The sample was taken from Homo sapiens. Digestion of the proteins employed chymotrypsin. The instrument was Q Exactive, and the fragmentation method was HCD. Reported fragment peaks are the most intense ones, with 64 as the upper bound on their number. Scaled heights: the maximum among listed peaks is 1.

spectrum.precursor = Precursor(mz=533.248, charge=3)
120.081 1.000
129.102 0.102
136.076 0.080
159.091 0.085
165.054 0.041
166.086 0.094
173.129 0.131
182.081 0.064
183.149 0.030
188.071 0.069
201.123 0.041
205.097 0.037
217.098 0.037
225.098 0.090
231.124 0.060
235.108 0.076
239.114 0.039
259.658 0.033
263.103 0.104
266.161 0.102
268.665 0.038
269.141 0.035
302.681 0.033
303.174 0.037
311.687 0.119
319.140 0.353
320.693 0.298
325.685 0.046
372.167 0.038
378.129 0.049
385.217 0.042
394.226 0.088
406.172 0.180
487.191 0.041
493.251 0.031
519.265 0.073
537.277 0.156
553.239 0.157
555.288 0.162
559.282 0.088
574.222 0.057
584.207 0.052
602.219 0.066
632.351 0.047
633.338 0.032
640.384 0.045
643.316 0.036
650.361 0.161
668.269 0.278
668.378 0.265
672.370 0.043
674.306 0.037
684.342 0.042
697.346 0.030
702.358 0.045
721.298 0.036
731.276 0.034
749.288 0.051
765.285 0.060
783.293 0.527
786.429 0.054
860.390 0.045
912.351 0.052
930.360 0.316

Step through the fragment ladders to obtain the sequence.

Precursor m/z = 533.248, charge = 3+, neutral mass = 1596.722 Da.

y series from the C-terminal end, starting value H2O + H+ (19.018):
y1 182.081: +163.063 = Y
y2 319.140: +137.059 = H
y3 406.172: +87.032 = S
y4 553.239: +147.067 = F
y5 668.269: +115.030 = D
y6 783.293: +115.024 = D
y7 930.360: +147.067 = F
Last y ion to MH+: 667.37 = a gap (residues unknown)

b ions: N-terminus first, starting mass one proton (1.007):
b2 266.161: +265.154 = a gap that fits H + K (order open)
b ion 555.288: +289.127 = a gap (residues unknown)
b ion 668.378: +113.090 = L/I

Partial sequence: [265.154][289.127]LFDDFSHY. Each L may be isoleucine.

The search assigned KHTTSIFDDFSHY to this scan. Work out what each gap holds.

The gap of 265.154 is KH, calculated 265.154.
The gap of 289.127 is TTS, calculated 289.127.
The peptide's calculated mass is 1596.721 Da.

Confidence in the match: 0.99
Fragment matches: 120.081 is immonium F | 136.076 is immonium Y | 173.129 is int. SI-CO | 182.081 is y1 | 201.123 is int. SI | 217.098 is int. FS-H2O | 225.098 is int. SH | 235.108 is int. FS | 239.114 is int. HT | 263.103 is int. FD | 266.161 is b2 | 269.141 is b5-H2O++ | 319.140 is y2 | 325.685 is b6-H2O++ | 372.167 is int. FSH | 378.129 is int. FDD | 406.172 is y3 | 487.191 is int. DFSH | 537.277 is b5-H2O | 553.239 is y4 | 555.288 is b5 | 650.361 is b6-H2O | 668.269 is y5 | 668.378 is b6 | 765.285 is y6-H2O | 783.293 is y6 | 912.351 is y7-H2O | 930.360 is y7